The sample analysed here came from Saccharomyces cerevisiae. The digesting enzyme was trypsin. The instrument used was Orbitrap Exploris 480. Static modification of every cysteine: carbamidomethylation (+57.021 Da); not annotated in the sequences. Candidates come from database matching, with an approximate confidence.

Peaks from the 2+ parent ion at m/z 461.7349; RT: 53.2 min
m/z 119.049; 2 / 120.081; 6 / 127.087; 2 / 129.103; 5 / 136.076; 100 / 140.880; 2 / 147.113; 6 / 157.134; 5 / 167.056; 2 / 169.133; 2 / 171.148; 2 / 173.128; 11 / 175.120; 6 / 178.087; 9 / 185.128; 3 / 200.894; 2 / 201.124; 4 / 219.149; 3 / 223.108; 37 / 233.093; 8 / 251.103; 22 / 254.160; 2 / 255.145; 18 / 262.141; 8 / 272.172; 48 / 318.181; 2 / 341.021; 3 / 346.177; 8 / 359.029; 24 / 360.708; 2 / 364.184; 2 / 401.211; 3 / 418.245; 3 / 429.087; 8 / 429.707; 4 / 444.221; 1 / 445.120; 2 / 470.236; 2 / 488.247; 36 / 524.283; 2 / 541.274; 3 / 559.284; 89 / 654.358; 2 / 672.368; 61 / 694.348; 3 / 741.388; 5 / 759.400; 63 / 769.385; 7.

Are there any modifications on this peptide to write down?
Yes: deamidation on Q6.

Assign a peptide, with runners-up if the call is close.
YSIASQ[Deamidated]PR
Reliability: near certain

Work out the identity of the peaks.
  175.120 y1
  272.172 y2
  401.211 y3
  488.247 y4
  559.284 y5
  672.368 y6
  759.400 y7
  251.103 b2
  364.184 b3
  254.160 y2-H2O
  255.145 y2-NH3
  470.236 y4-H2O
  541.274 y5-H2O
  654.358 y6-H2O
  741.388 y7-H2O
  233.093 b2-H2O
  346.177 b3-H2O
  223.108 a2
  157.134 internal-IA-CO
  173.128 internal-SI-CO
  185.128 internal-IA
  201.124 internal-SI
  136.076 immonium Y

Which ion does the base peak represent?
Ion immonium Y is the peak at m/z 136.076: the immonium ion of tyrosine.

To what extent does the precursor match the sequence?
Against the calculated m/z of 461.7351, the error is -0.4 ppm.